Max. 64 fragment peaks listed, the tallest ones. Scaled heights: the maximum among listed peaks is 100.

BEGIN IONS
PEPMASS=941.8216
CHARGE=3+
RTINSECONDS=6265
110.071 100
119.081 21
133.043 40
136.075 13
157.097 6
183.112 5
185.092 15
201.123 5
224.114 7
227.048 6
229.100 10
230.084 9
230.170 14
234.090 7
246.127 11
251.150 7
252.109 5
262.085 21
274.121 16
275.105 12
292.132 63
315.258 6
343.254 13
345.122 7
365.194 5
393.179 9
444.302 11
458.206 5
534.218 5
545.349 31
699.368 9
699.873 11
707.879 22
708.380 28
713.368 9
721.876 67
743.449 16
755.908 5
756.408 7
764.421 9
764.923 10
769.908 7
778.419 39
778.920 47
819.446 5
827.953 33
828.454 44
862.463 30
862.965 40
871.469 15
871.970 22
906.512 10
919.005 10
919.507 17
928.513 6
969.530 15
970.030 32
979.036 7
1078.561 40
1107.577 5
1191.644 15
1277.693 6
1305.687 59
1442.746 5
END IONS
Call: (tmt)-LTTPTYGDLNHLVSLTMSGVTTC(cam)L (very high)
PTMs: a TMT 6/10/11-plex tag on the N-terminus and carbamidomethylation on C23 | Elemental formula: C120[13C]4H204N29[15N]O40S2 | Bonds covered: 14 of 23 | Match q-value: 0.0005 | Measured neutral mass: 2822.443 Da | Termini: one end was not made by the enzyme
Annotated peaks: {"Imm-H": 110.071, "Imm-C(cam)": 133.043, "Imm-Y": 136.075, "int(GV)": 157.097, "int(SL-H2O)": 183.112, "int(SL)": 201.123, "int(NH-CO)": 224.114, "intact tag": 230.170, "int(TC(cam)-CO)": 234.090, "int(HL)": 251.150, "int(NH)": 252.109, "int(TC(cam))": 262.085, "y(2)-H2O+": 274.121, "y(2)+": 292.132, "a(1)+": 315.258, "b(1)+": 343.254, "int(LNH)": 365.194, "y(3)+": 393.179, "b(2)+": 444.302, "int(PTYGD)": 534.218, "b(3)+": 545.349, "b(11)-NH3++": 713.368, "b(11)++": 721.876, "b(5)+": 743.449, "b(12)-NH3++": 769.908, "b(12)++": 778.419, "b(12)++ 13C": 778.920, "b(13)-NH3++": 819.446, "b(13)++": 827.953, "b(13)++ 13C": 828.454, "b(14)-H2O++": 862.463, "b(14)-H2O++ 13C": 862.965, "b(14)++": 871.469, "b(14)++ 13C": 871.970, "b(6)+": 906.512, "b(15)-H2O++": 919.005, "b(15)-H2O++ 13C": 919.507, "b(16)-H2O++": 969.530, "b(16)-NH3++": 970.030, "b(8)+": 1078.561, "b(19)-NH3++": 1107.577, "b(9)+": 1191.644, "a(10)+": 1277.693, "b(10)+": 1305.687, "b(11)+": 1442.746}

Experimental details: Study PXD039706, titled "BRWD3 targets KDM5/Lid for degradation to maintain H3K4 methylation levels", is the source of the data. The sample comes from Drosophila melanogaster. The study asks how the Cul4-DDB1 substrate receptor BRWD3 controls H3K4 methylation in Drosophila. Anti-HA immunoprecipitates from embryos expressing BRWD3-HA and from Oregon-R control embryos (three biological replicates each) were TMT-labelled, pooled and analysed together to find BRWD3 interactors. Recorded for this sample: material: embryos; time: 18-24 h after egg laying; extract: anti-HA immunoprecipitation; mixed conditions: BRWD3-HA IP and Oregon-R control IP, 3 replicates each. Protein cleavage by trypsin. Instrument: Orbitrap Fusion; fragmentation: HCD.